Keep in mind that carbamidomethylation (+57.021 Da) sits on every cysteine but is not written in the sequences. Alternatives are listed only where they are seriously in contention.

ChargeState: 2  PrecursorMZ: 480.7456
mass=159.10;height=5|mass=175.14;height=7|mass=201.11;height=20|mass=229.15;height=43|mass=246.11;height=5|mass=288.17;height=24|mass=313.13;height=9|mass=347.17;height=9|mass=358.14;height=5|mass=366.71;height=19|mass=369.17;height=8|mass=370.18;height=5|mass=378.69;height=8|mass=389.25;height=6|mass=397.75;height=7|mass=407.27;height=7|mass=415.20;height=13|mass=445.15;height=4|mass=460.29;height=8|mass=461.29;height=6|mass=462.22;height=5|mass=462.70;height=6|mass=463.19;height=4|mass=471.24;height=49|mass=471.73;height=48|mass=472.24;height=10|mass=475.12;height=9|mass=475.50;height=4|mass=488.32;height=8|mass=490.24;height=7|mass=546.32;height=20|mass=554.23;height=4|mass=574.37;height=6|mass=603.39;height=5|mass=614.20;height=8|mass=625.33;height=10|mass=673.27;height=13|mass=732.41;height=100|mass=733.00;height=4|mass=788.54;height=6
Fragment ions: y1 +R (175.14), y2 +A (246.11), y3 +T (347.17), y5 +AQ (546.32), y6 +W (732.41), y6 2+ (366.71), b2 +VE (229.15), b3 +W (415.20), b5 +AQ (614.20), a2 (201.11), prec-H2O 2+ (471.24), imm(W) (159.10)
Proposed peptides: {"VEWAQTAR": 0.99}
Mods: none
Chemical formula: C42H65N13O13
Monoisotopic mass: 959.4825 Da
Precursor error: -6.1 ppm
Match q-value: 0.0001
Measured neutral mass: 959.477 Da
Stretches of unproven order: V1-E2, A4-Q5

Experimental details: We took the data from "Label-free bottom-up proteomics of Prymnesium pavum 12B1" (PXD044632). The sample analysed here came from Prymnesium parvum. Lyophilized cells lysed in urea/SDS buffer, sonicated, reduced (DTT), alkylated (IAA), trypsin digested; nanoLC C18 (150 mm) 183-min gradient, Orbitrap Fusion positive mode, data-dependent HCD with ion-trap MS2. Conditions of this sample: strain: 12B1; material: lyophilized cell pellet; extract: tryptic peptides (urea/SDS lysate). The digestion used trypsin. Spectra from Orbitrap Fusion, fragmentation method CID. Fragments were measured at unit resolution, so match them within 0.5 m/z.